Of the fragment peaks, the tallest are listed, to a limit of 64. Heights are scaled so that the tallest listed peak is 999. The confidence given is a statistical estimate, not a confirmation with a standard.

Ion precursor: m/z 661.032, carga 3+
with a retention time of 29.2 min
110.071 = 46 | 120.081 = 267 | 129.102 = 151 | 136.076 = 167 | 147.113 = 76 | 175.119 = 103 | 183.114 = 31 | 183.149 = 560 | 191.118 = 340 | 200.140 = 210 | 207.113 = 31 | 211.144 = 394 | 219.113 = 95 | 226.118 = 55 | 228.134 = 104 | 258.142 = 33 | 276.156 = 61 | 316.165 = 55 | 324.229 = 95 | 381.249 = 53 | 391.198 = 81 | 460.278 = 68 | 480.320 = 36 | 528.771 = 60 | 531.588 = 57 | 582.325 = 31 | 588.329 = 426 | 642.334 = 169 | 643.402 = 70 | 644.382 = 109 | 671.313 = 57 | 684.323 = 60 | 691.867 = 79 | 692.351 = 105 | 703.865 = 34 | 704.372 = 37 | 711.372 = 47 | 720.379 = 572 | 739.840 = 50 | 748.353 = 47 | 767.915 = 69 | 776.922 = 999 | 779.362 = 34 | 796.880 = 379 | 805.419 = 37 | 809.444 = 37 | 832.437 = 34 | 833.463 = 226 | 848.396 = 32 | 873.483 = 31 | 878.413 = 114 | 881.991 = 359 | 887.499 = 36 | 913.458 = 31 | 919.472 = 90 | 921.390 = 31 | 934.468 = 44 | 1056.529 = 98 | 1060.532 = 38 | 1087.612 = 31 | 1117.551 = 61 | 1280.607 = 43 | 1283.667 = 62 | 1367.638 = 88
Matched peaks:
| m/z | ion |
|---|---|
| 147.113 | y1 |
| 276.156 | y2 |
| 460.278 | y4 |
| 832.437 | y7 |
| 919.472 | y8 |
| 1056.529 | y9 |
| 528.771 | y9 2+ |
| 1283.667 | y12 |
| 642.334 | y12 2+ |
| 691.867 | y13 2+ |
| 720.379 | y14 2+ |
| 776.922 | y15 2+ |
| 833.463 | y16 2+ |
| 881.991 | y17 2+ |
| 588.329 | y17 3+ |
| 219.113 | b2 |
| 316.165 | b3 |
| 129.102 | y1-H2O |
| 258.142 | y2-H2O |
| 711.372 | y14-H2O 2+ |
| 767.915 | y15-H2O 2+ |
| 873.483 | y17-NH3 2+ |
| 191.118 | a2 |
| 183.149 | int PI-CO |
| 211.144 | int PI |
| 228.134 | int GGI |
| 324.229 | int PII |
| 381.249 | int PIIG |
| 480.320 | int PIIGV |
| 110.071 | immonium H |
| 120.081 | immonium F |
Match: AFPIIGVGGIHSEKDALEK, probability 99%
Mods: none
Bond coverage: 12 of 18
Protein match: Dihydroorotate dehydrogenase (quinone) (pyrD, F0RFZ9)
Protein's organism: Cellulophaga lytica
Measured neutral mass: 1980.074 Da

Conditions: The study covers Cellulophaga lytica and Pseudosulfitobacter pseudonitzschiae. Recorded for this sample: material: cells from agar colonies; medium: RMAR agar (1.2% agar). Protease: trypsin. Instrument used: Orbitrap Exploris 480. Fragmentation used: HCD.